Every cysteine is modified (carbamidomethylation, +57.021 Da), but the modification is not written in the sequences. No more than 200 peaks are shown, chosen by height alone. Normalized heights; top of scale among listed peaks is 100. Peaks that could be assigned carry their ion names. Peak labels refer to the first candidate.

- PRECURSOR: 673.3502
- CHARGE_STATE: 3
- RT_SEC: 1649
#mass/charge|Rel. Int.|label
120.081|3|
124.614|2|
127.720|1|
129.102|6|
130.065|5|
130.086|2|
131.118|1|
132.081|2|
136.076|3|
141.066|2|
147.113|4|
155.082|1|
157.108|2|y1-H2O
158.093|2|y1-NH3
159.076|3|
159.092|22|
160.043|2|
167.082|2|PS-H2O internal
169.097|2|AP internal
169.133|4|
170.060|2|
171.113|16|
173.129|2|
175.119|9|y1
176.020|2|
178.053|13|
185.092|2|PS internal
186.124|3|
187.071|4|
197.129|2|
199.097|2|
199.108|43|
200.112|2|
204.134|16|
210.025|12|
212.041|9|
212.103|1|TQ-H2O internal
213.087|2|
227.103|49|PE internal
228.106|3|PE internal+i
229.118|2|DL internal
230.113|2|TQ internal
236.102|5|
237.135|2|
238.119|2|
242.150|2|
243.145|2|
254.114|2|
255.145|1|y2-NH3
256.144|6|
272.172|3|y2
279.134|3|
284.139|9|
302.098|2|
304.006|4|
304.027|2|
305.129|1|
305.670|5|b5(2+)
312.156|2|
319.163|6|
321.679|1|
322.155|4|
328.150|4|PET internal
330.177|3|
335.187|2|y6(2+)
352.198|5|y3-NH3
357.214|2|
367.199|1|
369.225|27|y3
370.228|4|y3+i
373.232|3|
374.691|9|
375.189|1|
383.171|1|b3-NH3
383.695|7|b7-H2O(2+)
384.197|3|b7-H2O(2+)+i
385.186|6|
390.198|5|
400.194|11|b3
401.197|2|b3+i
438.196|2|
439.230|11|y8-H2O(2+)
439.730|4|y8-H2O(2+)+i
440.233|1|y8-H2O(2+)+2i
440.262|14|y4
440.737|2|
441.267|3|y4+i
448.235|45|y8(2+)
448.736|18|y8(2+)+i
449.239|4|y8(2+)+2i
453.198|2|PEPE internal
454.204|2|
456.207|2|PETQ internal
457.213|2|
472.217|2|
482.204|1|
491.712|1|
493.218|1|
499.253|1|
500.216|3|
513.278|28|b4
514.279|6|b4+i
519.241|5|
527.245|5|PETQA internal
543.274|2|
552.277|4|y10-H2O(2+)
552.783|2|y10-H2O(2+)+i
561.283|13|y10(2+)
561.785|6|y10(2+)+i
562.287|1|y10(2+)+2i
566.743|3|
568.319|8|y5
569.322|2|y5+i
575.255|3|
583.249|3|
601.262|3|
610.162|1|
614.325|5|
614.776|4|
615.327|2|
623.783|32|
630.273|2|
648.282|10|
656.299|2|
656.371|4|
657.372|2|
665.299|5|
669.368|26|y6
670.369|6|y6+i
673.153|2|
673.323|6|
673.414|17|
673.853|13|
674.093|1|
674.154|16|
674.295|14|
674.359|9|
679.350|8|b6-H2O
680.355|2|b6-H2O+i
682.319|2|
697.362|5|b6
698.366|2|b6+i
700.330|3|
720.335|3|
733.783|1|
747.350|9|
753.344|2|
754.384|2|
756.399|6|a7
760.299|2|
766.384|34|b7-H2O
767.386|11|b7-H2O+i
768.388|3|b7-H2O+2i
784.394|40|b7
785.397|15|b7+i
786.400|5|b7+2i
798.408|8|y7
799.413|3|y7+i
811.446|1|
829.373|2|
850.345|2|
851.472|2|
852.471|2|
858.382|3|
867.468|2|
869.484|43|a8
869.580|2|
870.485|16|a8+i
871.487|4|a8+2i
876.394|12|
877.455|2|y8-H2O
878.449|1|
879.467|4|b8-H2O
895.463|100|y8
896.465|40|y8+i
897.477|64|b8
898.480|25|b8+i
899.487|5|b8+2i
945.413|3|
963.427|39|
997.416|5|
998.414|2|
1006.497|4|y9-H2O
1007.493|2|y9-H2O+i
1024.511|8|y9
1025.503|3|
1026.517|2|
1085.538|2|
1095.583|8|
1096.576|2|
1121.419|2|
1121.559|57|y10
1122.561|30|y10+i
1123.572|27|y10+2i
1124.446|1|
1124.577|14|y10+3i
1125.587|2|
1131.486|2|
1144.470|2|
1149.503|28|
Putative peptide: RQDLPSSLPEPETQAPPR, very strong
Modifications: none | Chemical formula: C86H140N26O30 | Precursor error: +2.9 ppm | Explained intensity: 60% | Backbone bonds with an ion: 15 of 17 | Organism: Homo sapiens | Neutral mass: 2017.029 Da
Probable co-eluting peptide: TPWSEVEEADGK, charge 2, m/z 674.31; its peaks: 147.113 is y1, 199.108 is b2, 204.134 is y2, 319.163 is y3, 385.186 is b3, 390.198 is y4, 472.217 is b4, 519.241 is y5, 601.262 is b5, 648.282 is y6, 700.330 is b6, 747.350 is y7, 829.373 is b7, 876.394 is y8, 963.427 is y9, 1149.503 is y10

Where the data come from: The biological material was derived from Homo sapiens. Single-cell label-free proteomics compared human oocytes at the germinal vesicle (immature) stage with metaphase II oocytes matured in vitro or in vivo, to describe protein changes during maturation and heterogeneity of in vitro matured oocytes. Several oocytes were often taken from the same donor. The sample: material: oocyte (single cell); time: germinal vesicle stage; treatment: none (immature). Peptides were generated by digestion with trypsin. The peptide ions were fragmented by HCD; the mass spectrometer was Q Exactive HF.